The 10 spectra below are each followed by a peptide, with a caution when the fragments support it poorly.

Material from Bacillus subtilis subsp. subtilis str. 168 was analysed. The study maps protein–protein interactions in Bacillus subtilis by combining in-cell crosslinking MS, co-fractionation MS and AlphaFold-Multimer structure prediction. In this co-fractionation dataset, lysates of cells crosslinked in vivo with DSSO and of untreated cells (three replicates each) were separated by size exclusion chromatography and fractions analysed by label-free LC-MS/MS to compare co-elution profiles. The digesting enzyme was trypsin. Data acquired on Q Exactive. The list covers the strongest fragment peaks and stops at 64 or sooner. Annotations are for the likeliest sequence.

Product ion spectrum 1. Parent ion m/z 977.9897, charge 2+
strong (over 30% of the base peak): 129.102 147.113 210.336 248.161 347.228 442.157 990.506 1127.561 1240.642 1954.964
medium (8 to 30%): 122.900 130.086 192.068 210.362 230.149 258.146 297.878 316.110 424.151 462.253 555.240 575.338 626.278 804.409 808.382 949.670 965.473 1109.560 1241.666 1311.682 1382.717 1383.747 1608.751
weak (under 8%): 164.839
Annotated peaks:
129.102	y1-H2O
130.086	y1-NH3
147.113	y1
230.149	y2-H2O
248.161	y2
258.146	int. GSI
316.110	b3
347.228	y3
442.157	b5-H2O
462.253	y4
555.240	b6-H2O
575.338	y5
626.278	b7-H2O
804.409	y7
965.473	b10
990.506	y9
1109.560	y10-H2O
1127.561	y10
1240.642	y11
1311.682	y12
1382.717	y13
1608.751	b16
1954.964	precursor
Top hit: EADGSIAALHSVNDLDVTK, 99%

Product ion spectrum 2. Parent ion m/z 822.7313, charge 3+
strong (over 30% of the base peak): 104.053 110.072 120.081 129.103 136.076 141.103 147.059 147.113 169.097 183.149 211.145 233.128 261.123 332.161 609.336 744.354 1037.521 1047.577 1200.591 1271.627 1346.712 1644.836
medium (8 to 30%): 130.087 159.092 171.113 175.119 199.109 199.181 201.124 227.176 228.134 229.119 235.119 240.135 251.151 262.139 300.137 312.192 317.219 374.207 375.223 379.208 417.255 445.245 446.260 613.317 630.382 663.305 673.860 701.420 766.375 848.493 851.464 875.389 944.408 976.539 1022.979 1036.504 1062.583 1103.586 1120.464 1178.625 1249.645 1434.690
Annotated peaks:
104.053	immonium M
110.072	immonium H
120.081	immonium F
129.103	y1-H2O
130.087	y1-NH3
136.076	immonium Y
147.113	y1
240.135	int. APA
251.151	b2
300.137	int. PAM
317.219	y3
379.208	b3
446.260	y4
613.317	b5
630.382	y6
673.860	y13 2+
701.420	y7
744.354	b6
848.493	y8
875.389	b7
976.539	y9
1047.577	y10
1120.464	b9
1178.625	y11
1249.645	y12
1346.712	y13
Top hit: IHQYAMMC[+71.0371]APAMAQFAALEGLK, 90%

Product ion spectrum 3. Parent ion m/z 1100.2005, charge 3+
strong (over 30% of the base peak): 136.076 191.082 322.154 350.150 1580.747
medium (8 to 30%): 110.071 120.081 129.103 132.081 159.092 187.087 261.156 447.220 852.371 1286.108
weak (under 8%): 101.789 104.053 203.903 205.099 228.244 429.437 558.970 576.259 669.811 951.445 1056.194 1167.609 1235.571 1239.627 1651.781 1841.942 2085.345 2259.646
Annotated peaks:
104.053	immonium M
110.071	immonium H
120.081	immonium F
129.103	y1-H2O
136.076	immonium Y
159.092	immonium W
187.087	y3-NH3 2+
261.156	y2
322.154	a2
350.150	b2
447.220	y4
576.259	y5
852.371	y7
951.445	y8
1235.571	y12
1580.747	y15
1651.781	y16
Top hit: YWMTFNEINVVLHAPFTGGGLVFEEGENK, 90%

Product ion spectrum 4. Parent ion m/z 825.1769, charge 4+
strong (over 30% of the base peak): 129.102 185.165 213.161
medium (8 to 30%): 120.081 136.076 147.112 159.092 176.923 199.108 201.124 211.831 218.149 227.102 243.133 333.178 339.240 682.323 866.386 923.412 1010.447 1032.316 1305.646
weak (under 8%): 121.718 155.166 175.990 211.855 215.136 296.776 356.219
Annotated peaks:
120.081	immonium F
129.102	y1-H2O
136.076	immonium Y
147.112	y1
159.092	immonium W
185.165	a2
199.108	int. PE-CO
201.124	y2-NH3
213.161	b2
218.149	y2
227.102	int. PE
333.178	y3
339.240	int. PLK
682.323	y5
923.412	y8
1010.447	y9
Top hit: LVPEVMEHALALDVPLKVDFASGPSWYDAK, 60% or something else, 40%

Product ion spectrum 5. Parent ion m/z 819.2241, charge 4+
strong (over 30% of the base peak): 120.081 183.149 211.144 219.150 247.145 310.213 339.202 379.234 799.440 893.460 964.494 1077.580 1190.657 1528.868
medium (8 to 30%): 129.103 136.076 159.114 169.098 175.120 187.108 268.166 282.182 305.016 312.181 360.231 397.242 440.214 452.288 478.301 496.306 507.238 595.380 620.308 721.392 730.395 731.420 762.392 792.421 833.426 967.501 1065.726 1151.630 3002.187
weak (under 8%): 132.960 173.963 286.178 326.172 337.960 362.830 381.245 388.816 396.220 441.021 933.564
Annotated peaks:
120.081	immonium F
136.076	immonium Y
159.114	int. VS-CO
169.098	int. PA
175.120	y1
183.149	int. LP-CO
187.108	int. VS
211.144	int. LP
219.150	a2
247.145	b2
268.166	int. VSV-H2O
282.182	int. PAL
286.178	int. VSV
310.213	int. VLP
312.181	y2
326.172	int. PEV
339.202	int. PLQ
360.231	b3
397.242	int. PLVS
440.214	int. PEVN
452.288	int. PLQL
496.306	y4
595.380	int. PLVSVV
730.395	y6
799.440	b7
893.460	y7
964.494	y8
1077.580	y9
1151.630	b11
1190.657	y10
1528.868	y13
Top hit: FVLPEVNPALAPLVSVVPLQLIAYYAALHR, 90%

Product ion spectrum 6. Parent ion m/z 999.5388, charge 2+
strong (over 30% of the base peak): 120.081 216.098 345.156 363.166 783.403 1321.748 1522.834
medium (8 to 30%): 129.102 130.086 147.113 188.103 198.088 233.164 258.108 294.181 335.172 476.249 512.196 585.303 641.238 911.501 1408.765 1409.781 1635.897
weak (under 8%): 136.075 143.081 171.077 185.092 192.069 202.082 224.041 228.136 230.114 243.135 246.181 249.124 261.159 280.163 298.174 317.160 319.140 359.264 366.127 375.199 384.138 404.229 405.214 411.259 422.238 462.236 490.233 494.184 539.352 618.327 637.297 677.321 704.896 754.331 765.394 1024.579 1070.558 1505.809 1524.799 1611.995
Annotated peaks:
120.081	immonium F
129.102	y1-H2O
130.086	y1-NH3
136.075	immonium Y
147.113	y1
185.092	int. SP
188.103	a2
198.088	b2-H2O
202.082	int. NS
216.098	b2
228.136	int. IN
233.164	int. FI-CO
249.124	int. TF
261.159	int. FI
280.163	int. PSL-H2O
294.181	y2
298.174	int. PSL
335.172	a3
345.156	b3-H2O
363.166	b3
404.229	y3-H2O
405.214	y3-NH3
411.259	int. PSLL
422.238	y3
462.236	int. FINS
476.249	b4
539.352	int. PSLLK
585.303	y4
637.297	int. PTYQF
677.321	b6
704.896	y12 2+
765.394	y6-H2O
783.403	y6
911.501	y7
1024.579	y8
1070.558	b10-NH3
1321.748	y11
1408.765	y12
1505.809	y13-NH3
1522.834	y13
1635.897	y14
Top hit: NTFINSPSLLKPTYQFK, 99%

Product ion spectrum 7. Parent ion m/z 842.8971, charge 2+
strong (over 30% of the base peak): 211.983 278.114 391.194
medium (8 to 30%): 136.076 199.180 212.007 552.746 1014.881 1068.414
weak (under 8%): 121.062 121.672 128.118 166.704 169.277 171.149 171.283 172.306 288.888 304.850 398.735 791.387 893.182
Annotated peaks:
136.076	immonium Y
278.114	b2
391.194	b3
1068.414	y9
Top hit: YNIILSNSDQNM(ox)EK, 60% or something else, 40%

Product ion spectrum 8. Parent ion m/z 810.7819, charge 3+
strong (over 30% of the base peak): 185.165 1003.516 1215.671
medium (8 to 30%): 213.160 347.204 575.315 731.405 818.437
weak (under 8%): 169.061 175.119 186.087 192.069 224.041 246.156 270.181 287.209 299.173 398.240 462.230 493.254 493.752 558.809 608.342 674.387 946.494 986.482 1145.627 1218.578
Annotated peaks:
299.173	int. LNA
608.342	b10 2+
731.405	y7
1215.671	b10
Top hit: RYQAQIVWIGRSQLNAAIQSK, 60% or something else, 40%

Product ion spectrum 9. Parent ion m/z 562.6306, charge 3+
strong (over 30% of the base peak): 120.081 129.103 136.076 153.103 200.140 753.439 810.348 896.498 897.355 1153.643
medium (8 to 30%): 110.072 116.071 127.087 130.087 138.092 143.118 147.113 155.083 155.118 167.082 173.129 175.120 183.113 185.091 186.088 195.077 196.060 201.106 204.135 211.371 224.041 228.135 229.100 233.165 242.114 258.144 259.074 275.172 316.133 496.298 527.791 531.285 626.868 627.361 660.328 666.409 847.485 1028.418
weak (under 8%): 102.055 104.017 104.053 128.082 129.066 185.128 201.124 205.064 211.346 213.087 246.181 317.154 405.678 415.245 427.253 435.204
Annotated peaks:
104.053	immonium M
175.120	y1
205.064	b2
242.114	b3-CH4SO
427.253	y8 2+
527.791	y10 2+
1153.643	y11
Top hit: M(ox)GTQVVSNPLAGSRPR, 90%

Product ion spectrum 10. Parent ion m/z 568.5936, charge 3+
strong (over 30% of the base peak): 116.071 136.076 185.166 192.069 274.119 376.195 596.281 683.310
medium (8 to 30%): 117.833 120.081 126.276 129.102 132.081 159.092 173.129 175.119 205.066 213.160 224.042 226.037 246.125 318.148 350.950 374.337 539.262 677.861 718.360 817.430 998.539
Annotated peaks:
120.081	immonium F
136.076	immonium Y
175.119	y1
596.281	y11 2+
683.310	b6
Top hit: DYYAAVSFSNAPENR, 60% or something else, 40%